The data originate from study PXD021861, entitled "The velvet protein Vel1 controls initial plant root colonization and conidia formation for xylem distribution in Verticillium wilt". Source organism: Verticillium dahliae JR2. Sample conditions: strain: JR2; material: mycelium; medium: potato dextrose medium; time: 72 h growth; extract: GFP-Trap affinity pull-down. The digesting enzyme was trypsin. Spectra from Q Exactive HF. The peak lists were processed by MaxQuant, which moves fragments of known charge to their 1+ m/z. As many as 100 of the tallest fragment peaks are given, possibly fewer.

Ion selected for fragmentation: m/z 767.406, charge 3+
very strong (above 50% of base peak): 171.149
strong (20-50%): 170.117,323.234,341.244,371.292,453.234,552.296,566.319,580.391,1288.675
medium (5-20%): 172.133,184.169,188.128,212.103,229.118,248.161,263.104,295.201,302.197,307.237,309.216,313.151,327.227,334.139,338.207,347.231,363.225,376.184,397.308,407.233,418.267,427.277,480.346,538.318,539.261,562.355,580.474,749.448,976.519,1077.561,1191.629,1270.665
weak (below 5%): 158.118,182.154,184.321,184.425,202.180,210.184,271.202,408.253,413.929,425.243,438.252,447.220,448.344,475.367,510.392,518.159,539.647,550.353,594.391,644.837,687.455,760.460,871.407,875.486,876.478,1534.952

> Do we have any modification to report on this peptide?
Yes. Present: cyclisation to pyroglutamate on the N-terminus.

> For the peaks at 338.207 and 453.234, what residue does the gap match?
The separation is 115.027, consistent with aspartate (D) at residue mass 115.027.

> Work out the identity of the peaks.
248.161: y2+ +TK | 347.231: y3+ +V | 418.267: y4+ +A | 760.460: y7+ +TQI | 875.486: y8+ +D | 438.252: y8++ | 976.519: y9+ +T | 1077.561: y10+ +T | 1191.629: y11+ +N | 1288.675: y12+ +P | 644.837: y12++ | 338.207: b3+ +[Gln->pyro-Glu]-QLL | 453.234: b4+ +D | 566.319: b5+ +L | 1270.665: y12-H2O+ | 425.243: a4+ | 313.151: internal PNT | 334.139: internal FDA

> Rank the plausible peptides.
[Gln->pyro-Glu]-QLLDLFDAIPNTTDTQIAVTK (99%)

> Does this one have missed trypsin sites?
None were missed.

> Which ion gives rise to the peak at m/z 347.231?
The peak at m/z 347.231 belongs to y3+, i.e. the last 3 residues (VTK), charge 1+.

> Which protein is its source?
PCI domain-containing protein (BJF96_g430, A0A2J8CGU5), residues 91 to 111.

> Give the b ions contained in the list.
b3, b4 and b5.